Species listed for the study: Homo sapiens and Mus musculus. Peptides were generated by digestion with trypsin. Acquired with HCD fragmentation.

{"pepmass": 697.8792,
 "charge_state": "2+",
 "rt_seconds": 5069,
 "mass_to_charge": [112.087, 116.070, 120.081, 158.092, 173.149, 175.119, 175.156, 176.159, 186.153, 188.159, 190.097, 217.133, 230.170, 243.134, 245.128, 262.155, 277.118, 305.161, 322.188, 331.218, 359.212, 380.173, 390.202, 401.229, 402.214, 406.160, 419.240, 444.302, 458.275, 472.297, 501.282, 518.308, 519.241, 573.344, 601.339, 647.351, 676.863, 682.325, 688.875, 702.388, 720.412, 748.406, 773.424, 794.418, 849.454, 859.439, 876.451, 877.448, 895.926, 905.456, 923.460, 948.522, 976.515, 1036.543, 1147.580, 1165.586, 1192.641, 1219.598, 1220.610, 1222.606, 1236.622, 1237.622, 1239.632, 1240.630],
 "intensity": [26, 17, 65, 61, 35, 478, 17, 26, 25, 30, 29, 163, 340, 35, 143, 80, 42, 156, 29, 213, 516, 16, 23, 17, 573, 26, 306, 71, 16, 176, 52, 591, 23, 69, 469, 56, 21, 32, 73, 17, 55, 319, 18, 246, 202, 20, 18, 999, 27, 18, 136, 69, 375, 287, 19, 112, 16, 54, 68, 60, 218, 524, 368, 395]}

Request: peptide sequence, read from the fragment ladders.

Precursor m/z 697.8792, charge 2+, neutral mass 1393.744 Da.

y series from the C-terminal end, starting value H2O + H+ (19.018):
y1 175.119: +156.101 = R
y2 322.188: +147.069 = F
y3 419.240: +97.052 = P
y4 518.308: +99.068 = V
y5 647.351: +129.043 = E
y6 794.418: +147.067 = F
y7 923.460: +129.042 = E
y8 1036.543: +113.083 = L/I
The last y ion falls 358.21 short of MH+, which corresponds to E with the terminal +229.16

b ions, from the N-terminus, starting at a proton (1.007):
b1 359.212: +358.205 = E with the terminal +229.16
b2 472.297: +113.085 = L/I
b3 601.339: +129.042 = E
b4 748.406: +147.067 = F
b5 877.448: +129.042 = E
b6 976.515: +99.067 = V
Delta (MH+ - H2O - last b): 400.23 = a gap of unknown composition

The matched sequence, (+229.16)-ELEFEVPFR, has a theoretical mass of 1393.744 Da. The masses do not tell L from I, so that choice is not read from the ladders.

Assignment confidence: 99%
Labelled peaks:
imm(R-NH3)	112.087
imm(F)	120.081
y1-NH3	158.092
y1	175.119
int. PF-CO	217.133
tag ion	230.170
int. LE	243.134
int. PF	245.128
int. EF	277.118
y2-NH3	305.161
y2	322.188
a1	331.218
b1	359.212
int. LEF	390.202
y3-H2O	401.229
y3-NH3	402.214
int. EFE	406.160
y3	419.240
a2	444.302
b2	472.297
y4-NH3	501.282
y4	518.308
int. LEFE	519.241
a3	573.344
b3	601.339
y5	647.351
precursor-H2O^2	688.875
a4	720.412
b4	748.406
y6	794.418
a5	849.454
b5-H2O	859.439
b5	877.448
y7-H2O	905.456
y7	923.460
a6	948.522
b6	976.515
y8	1036.543